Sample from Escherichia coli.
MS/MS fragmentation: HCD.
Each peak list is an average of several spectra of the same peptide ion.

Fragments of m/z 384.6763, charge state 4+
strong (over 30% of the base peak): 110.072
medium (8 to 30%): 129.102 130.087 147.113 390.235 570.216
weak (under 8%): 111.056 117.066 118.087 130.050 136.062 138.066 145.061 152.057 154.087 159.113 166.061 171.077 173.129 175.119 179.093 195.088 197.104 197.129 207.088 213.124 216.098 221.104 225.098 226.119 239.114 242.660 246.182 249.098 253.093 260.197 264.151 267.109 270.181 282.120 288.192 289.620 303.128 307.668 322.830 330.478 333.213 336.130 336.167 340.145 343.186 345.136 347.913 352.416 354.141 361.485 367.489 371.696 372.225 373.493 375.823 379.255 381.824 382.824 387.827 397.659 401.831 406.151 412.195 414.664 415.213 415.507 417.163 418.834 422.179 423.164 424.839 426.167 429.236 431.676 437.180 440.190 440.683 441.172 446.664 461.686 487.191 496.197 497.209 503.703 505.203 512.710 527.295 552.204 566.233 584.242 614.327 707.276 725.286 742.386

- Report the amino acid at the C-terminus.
  Residue: lysine (K).

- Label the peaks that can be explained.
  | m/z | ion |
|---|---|
| 147.11 | y1 +K |
| 246.18 | y2 +V |
| 333.21 | y3 +S |
| 390.24 | y4 +G |
| 527.30 | y5 +H |
| 264.15 | y5(2+) |
| 614.33 | y6 +S |
| 307.67 | y6(2+) |
| 343.19 | y7(2+) +A |
| 742.39 | y8 +G |
| 371.70 | y8(2+) |
| 415.21 | y9(2+) +S |
| 322.83 | y10(3+) +H |
| 352.42 | y14(4+) |
| 130.05 | b1 +(ac)-S |
| 267.11 | b2 +H |
| 354.14 | b3 +S |
| 570.22 | b5 +TD |
| 707.28 | b6 +H |
| 397.66 | b7(2+) +S |
| 426.17 | b8(2+) +G |
| 461.69 | b9(2+) +A |
| 505.20 | b10(2+) +S |
| 382.82 | b11(3+) +H |
| 401.83 | b12(3+) +G |
| 129.10 | y1-H2O |
| 130.09 | y1-NH3 |
| 372.23 | y4-H2O |
| 249.10 | b2-H2O |
| 336.13 | b3-H2O |
| 437.18 | b4-H2O |
| 552.20 | b5-H2O |
| 345.14 | b6-H2O(2+) |
| 417.16 | b8-H2O(2+) |
| 496.20 | b10-H2O(2+) |
| 239.11 | a2 |
| 117.07 | int(SG-CO) |
| 145.06 | int(SG) |
| 195.09 | int(HG) |
| 197.10 | int(HS-CO) |
| 207.09 | int(HS-H2O) |
| 216.10 | int(SGA) |
| 225.10 | int(HS) |
| 253.09 | int(DH) |
| 282.12 | int(HSG) |
| 303.13 | int(SGAS) |
| 441.17 | int(HSTD) |
| 110.07 | Imm-H |

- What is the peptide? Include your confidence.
  - (ac)-SHSTDHSGASHGSVK (confidence 99%)